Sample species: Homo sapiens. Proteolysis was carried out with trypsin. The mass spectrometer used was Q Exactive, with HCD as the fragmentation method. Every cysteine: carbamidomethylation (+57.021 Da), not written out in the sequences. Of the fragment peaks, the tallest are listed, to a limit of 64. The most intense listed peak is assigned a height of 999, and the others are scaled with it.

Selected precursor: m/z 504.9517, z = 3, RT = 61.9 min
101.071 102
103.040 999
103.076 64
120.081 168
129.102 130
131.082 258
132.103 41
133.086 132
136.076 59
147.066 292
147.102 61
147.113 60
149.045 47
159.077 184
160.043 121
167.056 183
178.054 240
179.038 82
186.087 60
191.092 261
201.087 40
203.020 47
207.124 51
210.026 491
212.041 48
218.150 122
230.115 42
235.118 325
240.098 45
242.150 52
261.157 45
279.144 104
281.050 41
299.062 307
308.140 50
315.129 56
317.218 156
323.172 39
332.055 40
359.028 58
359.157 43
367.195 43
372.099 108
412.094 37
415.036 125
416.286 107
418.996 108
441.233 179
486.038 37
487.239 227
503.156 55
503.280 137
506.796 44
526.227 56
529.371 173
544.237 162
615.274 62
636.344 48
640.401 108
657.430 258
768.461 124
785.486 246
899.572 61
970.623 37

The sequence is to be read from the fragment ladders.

Precursor m/z = 504.9517, charge = 3+, neutral mass = 1511.833 Da.

y series, read from the C-terminus, beginning at water plus a proton (19.018):
y1 147.113: +128.095 = K
y2 218.150: +71.037 = A
y3 317.218: +99.068 = V
y4 416.286: +99.068 = V
y5 529.371: +113.085 = L/I
y6 657.430: +128.059 = Q
y7 785.486: +128.056 = Q
What is left from the last y ion to MH+: 727.35 = residues left unassigned

For the b series, read from the N-terminus and start from a proton (1.007):
b2 159.077: +158.070 = tentatively A + S, or G + T, order unknown
b3 230.115: +71.038 = A
b4 359.157: +129.042 = E
b6 544.237: +185.080 = tentatively A + N, or G + Q, order unknown
b7 615.274: +71.037 = A

Given the precursor mass, the b ion at 615.274 and the y ion at 785.486 break bonds that are 113.09 apart: L/I

What the steps support is [gap 158.070]AE[gap 185.080]ALQQLVVAK; they leave the rest open. Any L could be I.

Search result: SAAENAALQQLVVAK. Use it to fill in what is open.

The gap of 158.070 is SA, calculated 158.069.
The gap of 185.080 is NA, calculated 185.080.
Its calculated mass is 1511.831 Da, and the precursor gives 1511.833.

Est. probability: 0.99
Labelled peaks: 101.071 immonium Q, 129.102 y1-H2O, 131.082 a2, 147.113 y1, 159.077 b2, 218.150 y2, 230.115 b3, 315.129 internal AEN, 317.218 y3, 359.157 b4, 416.286 y4, 526.227 b6-H2O, 529.371 y5, 544.237 b6, 615.274 b7, 640.401 y6-NH3, 657.430 y6, 768.461 y7-NH3, 785.486 y7